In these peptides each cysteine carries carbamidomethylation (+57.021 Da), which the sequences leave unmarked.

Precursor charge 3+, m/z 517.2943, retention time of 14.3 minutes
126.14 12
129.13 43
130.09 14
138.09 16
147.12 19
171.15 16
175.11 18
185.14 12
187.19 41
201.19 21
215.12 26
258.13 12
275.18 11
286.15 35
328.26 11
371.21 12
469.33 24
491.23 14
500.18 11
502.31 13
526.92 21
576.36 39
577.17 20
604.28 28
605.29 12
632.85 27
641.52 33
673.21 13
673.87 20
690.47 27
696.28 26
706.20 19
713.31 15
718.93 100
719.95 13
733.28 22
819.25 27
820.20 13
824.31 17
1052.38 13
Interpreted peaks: 147.12 = y1 +K | 275.18 = y2 +Q | 138.09 = y2++ | 502.31 = y5 +GAV | 696.28 = y7 +GH | 469.33 = y9++ +IK | 526.92 = y10++ +D | 576.36 = y11++ +V | 632.85 = y12++ +I | 690.47 = y13++ +D | 718.93 = y14++ +G | 171.15 = b2 +IG | 286.15 = b3 +D | 129.13 = y1-H2O | 371.21 = a4 | 258.13 = a3 or y2-NH3
First choice: IGDIVDIKGHGAVQK
Reliability: very strong
Mods: none
Formula: C68H116N20O21
Calculated mass: 1548.8624 Da
Intensity explained: 50%
Bonds covered: 10 of 14
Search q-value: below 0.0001
Source protein: Large ribosomal subunit protein eL21 (RpL21, Q9V9M7)
Protein positions: 36-50
Observed mass: 1548.861 Da
Order taken from the database: I7-K8, G9-H10, G11-V13

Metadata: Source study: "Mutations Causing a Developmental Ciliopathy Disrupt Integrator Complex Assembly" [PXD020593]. The study's record names Drosophila melanogaster and Homo sapiens. Sample conditions: strain: S2. Digestion enzyme: trypsin. MS instrument: Orbitrap Fusion. MS2 resolution: low (0.5 m/z tolerance).